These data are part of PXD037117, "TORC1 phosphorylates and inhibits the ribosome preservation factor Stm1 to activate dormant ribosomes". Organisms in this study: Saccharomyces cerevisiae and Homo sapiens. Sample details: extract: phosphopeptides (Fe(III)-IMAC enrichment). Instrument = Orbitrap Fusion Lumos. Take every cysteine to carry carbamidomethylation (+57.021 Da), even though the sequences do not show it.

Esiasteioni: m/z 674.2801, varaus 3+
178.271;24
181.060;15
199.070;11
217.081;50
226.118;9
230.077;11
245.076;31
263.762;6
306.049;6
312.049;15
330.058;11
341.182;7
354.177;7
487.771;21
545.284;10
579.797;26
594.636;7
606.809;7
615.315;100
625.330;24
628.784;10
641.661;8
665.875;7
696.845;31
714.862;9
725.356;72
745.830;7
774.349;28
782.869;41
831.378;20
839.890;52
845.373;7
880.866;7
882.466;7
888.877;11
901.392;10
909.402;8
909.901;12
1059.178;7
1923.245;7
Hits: unknown
Measured neutral mass: 2019.818 Da